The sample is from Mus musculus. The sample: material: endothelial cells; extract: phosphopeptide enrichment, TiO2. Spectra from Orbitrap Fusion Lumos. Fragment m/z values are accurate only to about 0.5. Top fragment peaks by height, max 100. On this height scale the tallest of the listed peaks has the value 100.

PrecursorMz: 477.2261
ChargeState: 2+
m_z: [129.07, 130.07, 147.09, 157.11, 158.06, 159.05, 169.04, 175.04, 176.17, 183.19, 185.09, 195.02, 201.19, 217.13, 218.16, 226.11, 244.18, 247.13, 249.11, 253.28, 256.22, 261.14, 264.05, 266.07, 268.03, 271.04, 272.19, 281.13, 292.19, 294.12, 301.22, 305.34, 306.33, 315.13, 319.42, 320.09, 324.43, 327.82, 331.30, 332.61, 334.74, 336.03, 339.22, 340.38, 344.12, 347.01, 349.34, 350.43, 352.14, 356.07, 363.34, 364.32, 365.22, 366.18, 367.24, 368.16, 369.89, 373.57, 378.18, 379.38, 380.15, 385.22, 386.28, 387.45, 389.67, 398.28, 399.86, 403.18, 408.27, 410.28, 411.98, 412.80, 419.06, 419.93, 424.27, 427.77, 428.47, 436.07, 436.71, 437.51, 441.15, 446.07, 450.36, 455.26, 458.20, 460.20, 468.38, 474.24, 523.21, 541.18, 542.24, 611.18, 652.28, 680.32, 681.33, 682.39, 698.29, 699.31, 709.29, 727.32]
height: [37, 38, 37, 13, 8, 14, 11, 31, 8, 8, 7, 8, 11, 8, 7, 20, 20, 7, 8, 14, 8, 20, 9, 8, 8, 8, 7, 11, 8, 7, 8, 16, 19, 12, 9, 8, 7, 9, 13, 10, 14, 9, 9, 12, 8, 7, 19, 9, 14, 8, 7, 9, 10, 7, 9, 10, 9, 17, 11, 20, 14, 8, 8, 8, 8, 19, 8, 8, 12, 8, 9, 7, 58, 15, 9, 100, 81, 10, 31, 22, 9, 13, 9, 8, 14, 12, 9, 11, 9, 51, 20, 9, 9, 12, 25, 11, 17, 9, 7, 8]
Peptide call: ELGQIGT(ph)R (0.75) or none of these (0.25)
Precursor neutral mass: 952.438 Da
Matched peaks: [(175.04, "y1"), (356.07, "y2"), (541.18, "b5"), (315.13, "y3-H3PO4"), (523.21, "b5-H2O"), (681.33, "b7-H3PO4"), (427.77, "parent-H3PO4(2+)"), (468.38, "parent-H2O(2+)"), (542.24, "b5 isotope"), (682.39, "b7-H3PO4 isotope")]